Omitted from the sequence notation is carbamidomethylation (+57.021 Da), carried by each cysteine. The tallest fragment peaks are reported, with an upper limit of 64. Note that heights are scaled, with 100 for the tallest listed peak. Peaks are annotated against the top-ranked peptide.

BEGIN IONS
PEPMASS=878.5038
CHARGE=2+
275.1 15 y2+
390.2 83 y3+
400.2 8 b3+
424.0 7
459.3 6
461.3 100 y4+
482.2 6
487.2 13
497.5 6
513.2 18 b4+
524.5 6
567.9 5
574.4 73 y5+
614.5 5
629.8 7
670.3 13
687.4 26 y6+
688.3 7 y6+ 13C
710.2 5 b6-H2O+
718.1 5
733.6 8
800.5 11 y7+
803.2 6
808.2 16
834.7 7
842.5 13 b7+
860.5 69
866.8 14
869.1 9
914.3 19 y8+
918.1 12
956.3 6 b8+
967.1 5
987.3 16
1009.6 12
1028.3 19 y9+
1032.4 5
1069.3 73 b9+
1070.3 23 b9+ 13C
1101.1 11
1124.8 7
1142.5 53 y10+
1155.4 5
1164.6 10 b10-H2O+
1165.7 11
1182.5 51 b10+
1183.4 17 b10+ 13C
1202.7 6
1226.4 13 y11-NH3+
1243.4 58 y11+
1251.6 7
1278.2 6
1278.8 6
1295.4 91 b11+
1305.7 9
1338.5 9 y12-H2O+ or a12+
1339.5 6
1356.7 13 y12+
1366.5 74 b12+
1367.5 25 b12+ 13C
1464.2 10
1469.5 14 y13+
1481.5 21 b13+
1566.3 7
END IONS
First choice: [Delta:H(2)C(2)]-IFLLTNNNLLLADQK 90%
PTMs: an acetaldehyde adduct on the N-terminus
Protein match: Unconventional myosin-Ib (MYO1B, O43795)
Residues: 1007-1021
Protein's organism: Homo sapiens
Measured neutral mass: 1754.993 Da
Order not fixed by the main ion series: I1-F2, Q14-K15

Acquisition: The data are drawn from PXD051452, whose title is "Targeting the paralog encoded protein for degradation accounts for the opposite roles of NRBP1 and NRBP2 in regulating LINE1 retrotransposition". The specimen is from Homo sapiens. The study asks how the paralogous pseudokinases NRBP1 and NRBP2 regulate LINE1 retrotransposition. Endogenous NRBP1/2 was immunoprecipitated from MCF-7 cells with an antibody recognising both proteins and compared with a normal rabbit IgG control, in three replicates, to define the interactome. Conditions of this sample: strain: MCF-7; material: cells; extract: immunoprecipitate, in-gel trypsin digest. The protein sample was treated with trypsin for digestion. The fragment scans are low resolution (about ±0.5 m/z).